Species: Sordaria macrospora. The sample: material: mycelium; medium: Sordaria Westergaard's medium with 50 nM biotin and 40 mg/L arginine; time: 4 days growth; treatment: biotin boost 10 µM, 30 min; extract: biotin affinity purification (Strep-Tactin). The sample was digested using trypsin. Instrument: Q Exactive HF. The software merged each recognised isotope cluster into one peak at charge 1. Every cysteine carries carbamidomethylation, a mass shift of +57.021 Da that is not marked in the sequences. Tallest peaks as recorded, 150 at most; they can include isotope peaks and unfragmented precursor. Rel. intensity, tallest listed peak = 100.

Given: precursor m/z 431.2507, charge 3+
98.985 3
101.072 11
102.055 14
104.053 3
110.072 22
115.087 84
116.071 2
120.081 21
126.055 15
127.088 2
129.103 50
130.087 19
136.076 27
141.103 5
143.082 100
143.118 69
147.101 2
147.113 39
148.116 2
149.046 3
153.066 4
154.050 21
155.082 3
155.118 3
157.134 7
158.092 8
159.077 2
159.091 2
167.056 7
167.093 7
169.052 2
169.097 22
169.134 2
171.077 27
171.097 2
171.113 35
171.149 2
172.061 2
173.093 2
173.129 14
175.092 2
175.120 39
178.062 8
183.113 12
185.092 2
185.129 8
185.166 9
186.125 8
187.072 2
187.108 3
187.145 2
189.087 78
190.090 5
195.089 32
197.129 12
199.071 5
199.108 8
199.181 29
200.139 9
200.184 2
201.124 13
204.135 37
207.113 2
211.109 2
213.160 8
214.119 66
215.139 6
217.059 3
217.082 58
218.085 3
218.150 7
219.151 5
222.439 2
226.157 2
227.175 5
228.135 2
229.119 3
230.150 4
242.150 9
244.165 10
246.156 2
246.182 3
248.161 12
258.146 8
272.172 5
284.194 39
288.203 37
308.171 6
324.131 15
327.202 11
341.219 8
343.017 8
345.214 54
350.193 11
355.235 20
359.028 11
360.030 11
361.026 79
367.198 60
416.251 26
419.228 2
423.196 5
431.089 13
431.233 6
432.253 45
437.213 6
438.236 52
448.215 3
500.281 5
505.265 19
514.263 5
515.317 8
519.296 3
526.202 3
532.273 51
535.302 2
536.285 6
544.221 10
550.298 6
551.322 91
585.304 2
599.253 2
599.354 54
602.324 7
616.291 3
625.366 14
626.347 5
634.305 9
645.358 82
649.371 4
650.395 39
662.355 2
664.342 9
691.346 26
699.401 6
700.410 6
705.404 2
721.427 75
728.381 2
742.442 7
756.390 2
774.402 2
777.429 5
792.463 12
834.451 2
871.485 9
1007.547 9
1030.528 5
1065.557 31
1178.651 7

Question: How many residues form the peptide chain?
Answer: Residues: 12.

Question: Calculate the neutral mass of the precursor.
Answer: Mass (neutral) 1290.730 Da, computed as (m/z − 1.00728) × 3.

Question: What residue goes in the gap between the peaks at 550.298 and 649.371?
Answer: The separation is 99.073, consistent with valine (V) at residue mass 99.068.

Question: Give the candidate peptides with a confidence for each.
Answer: LLGHEVQVAPTK, very strong

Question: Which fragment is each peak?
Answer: Imm-Q 101.072 | Imm-E 102.055 | Imm-H 110.072 | y2-NH3(2+) 116.071 | y1-H2O 129.103 | y1-NH3 130.087 | y1 147.113 | y1+i 148.116 | a2 199.181 | a2+i 200.184 | b2 227.175 | y2-H2O 230.150 | y2 248.161 | b3 284.194 | y3-H2O 327.202 | y3 345.214 | y4 416.251 | y5 515.317 | b5 550.298 | y6-H2O 625.366 | y6-NH3 626.347 | b6 649.371 | y7 742.442 | b7 777.429 | y8 871.485 | y10 1065.557 | y11 1178.651

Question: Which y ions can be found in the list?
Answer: y1, y2, y3, y4, y5, y7, y8, y10 and y11.

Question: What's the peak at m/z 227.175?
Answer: Ion b2 is the peak at m/z 227.175: the first 2 residues (LL), charge 1+.

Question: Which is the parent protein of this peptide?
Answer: Upf1 domain-containing protein (SMACR_07821, A0A8S8ZTA6), residues 430 to 441.

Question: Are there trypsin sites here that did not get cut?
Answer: Missed cleavages: none.